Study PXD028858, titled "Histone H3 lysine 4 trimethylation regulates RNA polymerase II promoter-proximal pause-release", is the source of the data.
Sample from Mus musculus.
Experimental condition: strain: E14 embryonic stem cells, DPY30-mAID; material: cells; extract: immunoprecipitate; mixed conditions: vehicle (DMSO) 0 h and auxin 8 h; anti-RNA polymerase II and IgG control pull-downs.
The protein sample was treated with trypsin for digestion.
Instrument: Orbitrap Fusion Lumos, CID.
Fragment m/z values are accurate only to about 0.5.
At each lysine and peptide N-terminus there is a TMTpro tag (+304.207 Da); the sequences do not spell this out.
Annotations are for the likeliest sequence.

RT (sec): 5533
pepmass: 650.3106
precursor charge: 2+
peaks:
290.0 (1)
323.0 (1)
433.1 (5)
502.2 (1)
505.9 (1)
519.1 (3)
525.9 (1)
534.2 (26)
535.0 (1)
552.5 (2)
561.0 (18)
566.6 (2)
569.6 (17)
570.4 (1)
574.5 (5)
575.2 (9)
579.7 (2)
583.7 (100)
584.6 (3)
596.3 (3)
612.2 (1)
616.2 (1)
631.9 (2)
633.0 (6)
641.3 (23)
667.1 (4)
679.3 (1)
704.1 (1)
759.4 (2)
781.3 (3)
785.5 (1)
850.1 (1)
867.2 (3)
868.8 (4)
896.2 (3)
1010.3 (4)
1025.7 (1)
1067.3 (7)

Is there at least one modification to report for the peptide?
Modifications to report: none.

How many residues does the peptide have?
Length: 9 residues.

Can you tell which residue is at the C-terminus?
Residue: aspartate (D).

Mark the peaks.
m/z 519.1: y5
m/z 633.0: y6 +N
m/z 867.2: y8 +YA
m/z 433.1: b1 +Q
m/z 596.3: b2 +Y
m/z 667.1: b3 +A
m/z 781.3: b4 +N
m/z 896.2: b5 +D
m/z 1010.3: b6 +N
m/z 1067.3: b7 +G
m/z 641.3: p-H2O^2

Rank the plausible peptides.
QYANDNGVD [99%]